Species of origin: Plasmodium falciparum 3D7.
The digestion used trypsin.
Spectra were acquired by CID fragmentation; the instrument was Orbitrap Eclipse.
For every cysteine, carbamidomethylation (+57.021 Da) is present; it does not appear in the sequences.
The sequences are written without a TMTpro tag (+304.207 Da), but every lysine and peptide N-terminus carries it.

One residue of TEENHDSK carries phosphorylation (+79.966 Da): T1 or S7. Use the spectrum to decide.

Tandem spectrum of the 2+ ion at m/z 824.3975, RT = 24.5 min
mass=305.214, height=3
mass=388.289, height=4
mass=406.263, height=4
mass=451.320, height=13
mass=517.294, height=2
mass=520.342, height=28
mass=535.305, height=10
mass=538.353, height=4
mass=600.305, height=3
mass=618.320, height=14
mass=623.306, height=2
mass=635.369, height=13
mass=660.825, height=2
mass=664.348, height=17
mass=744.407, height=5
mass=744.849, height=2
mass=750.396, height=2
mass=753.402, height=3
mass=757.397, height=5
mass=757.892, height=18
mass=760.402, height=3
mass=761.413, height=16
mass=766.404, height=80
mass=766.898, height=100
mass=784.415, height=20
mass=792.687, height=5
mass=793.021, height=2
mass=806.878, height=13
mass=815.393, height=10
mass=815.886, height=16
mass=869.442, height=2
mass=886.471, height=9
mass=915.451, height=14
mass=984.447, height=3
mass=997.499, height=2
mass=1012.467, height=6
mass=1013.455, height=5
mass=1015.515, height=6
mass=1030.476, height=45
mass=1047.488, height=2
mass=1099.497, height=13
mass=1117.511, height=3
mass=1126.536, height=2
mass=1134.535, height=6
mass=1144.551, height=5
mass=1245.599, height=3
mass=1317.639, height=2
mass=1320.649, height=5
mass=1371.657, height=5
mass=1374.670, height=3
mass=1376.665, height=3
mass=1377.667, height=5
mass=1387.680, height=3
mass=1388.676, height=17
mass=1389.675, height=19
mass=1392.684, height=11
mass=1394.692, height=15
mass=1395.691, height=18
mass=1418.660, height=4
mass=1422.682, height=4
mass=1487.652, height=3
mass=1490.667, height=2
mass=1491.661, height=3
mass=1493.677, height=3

Site: S7. Peptide: TEENHDS(+79.97)K. A fit to y2 at 618.320, b3 at 664.348 and b6 at 1030.476 is obtained with S7 and not with T1.

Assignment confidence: 0.99
Peak annotations: 305.214 is tag ion | 406.263 is b1 | 451.320 is y1 | 517.294 is b2-H2O | 520.342 is y2-H3PO4 | 535.305 is b2 | 600.305 is y2-H2O | 618.320 is y2 | 635.369 is y3-H3PO4 | 664.348 is b3 | 815.393 is parent-H2O^2+ | 815.886 is parent-NH3^2+ | 886.471 is y5-H3PO4 | 915.451 is b5 | 984.447 is y5 | 1012.467 is b6-H2O | 1013.455 is b6-NH3 | 1015.515 is y6-H3PO4 | 1030.476 is b6 | 1099.497 is b7-H3PO4 | 1144.551 is y7-H3PO4